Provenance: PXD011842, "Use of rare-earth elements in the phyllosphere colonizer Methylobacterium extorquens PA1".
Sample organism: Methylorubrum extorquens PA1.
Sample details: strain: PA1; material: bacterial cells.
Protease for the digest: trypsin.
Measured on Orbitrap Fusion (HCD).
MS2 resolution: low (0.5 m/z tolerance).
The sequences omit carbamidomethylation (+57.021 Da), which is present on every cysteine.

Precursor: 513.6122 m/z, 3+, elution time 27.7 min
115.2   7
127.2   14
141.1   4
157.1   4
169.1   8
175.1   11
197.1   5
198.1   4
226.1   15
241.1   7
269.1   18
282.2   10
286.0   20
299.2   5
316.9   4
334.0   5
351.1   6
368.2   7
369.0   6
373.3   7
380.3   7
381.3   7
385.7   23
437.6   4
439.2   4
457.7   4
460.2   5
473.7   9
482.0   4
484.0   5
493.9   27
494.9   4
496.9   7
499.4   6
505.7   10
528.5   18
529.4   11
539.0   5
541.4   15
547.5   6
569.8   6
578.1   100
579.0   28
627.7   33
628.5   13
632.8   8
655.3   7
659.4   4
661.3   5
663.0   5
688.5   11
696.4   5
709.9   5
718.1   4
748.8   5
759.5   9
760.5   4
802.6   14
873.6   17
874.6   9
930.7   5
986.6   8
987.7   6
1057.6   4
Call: (+43.01)-NKVPALNACPQKR [0.75] or NK(+43.01)VPALNACPQKR [0.15]
Too few site-determining ions to place the modification firmly.
From protein: Small ribosomal subunit protein uS12 (rpsL, A9W4P6) | Residues: 19-31 | Taxon: Methylorubrum extorquens
Fragment annotation for the leading candidate:
175.1,y1
334.0,b6(2+)
437.6,y7(2+)
493.9,y8(2+)
528.5,y4
578.1,y10(2+)
627.7,y11(2+)
688.5,y5
759.5,y6
760.5,y6 isotope
873.6,y7
874.6,y7 isotope
986.6,y8
1057.6,y9